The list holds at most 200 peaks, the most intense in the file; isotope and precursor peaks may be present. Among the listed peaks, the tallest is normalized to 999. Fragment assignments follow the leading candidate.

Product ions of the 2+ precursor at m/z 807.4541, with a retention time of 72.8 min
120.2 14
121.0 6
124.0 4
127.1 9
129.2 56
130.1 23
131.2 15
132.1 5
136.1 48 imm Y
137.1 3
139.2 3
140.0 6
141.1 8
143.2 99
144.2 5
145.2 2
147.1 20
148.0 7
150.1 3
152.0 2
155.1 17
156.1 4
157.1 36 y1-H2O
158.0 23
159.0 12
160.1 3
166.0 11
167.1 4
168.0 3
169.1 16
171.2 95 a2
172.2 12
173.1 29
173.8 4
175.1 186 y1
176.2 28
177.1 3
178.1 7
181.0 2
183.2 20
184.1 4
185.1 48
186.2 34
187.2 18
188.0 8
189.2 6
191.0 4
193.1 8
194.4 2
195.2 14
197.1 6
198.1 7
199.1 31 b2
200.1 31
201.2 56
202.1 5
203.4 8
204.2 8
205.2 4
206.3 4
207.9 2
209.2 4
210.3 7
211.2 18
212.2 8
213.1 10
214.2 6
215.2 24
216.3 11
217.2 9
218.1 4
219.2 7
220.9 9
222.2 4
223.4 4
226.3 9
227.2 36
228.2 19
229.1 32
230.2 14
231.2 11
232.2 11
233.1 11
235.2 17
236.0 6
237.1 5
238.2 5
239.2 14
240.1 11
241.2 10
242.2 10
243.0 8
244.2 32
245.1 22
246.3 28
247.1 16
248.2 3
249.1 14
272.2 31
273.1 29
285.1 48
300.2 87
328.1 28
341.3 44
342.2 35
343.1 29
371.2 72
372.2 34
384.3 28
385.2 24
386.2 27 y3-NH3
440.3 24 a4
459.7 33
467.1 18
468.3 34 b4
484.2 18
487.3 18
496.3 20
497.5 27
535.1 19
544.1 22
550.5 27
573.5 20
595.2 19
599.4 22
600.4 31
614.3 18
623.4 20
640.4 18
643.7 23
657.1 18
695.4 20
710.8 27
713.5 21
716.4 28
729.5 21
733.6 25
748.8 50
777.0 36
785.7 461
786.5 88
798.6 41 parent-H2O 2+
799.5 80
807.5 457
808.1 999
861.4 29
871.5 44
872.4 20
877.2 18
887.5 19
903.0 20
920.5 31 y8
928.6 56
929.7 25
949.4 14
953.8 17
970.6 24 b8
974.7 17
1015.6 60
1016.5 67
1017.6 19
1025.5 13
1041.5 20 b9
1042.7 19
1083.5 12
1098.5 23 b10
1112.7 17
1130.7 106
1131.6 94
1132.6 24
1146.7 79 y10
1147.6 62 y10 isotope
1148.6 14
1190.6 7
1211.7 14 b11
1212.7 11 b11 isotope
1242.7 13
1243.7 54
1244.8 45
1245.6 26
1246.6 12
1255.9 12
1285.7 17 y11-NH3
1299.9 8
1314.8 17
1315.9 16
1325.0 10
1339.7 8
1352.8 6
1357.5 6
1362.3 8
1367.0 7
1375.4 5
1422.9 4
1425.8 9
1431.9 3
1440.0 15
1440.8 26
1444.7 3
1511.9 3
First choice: TPIRPEYLAGLIDR (secure, 99%)
Molecular formula: C73H120N20O21 | Error: -0.0 ppm | Matched intensity: 13% | Backbone bonds with an ion: 8 of 13 | Protein: Pyruvate dehydrogenase [ubiquinone] (poxB, A0QZB5) | Protein positions: 355-368 | Protein's organism: Mycolicibacterium smegmatis | Neutral mass: 1612.894 Da | Order not fixed by the main ion series: T1-P2, I3-R4, P5-E6, Y7-L8, I12-D13

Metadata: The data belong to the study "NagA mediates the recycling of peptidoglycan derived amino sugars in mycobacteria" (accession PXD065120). Source organism: Mycolicibacterium smegmatis. Sample conditions: material: whole cells; medium: Middlebrook 7H9; time: mid-exponential phase (OD600 0.8); genotype: wild type. The proteins were cleaved with trypsin. Measurements were performed with Orbitrap Fusion as the instrument. Low-resolution MS/MS; allow 0.5 m/z on fragment masses.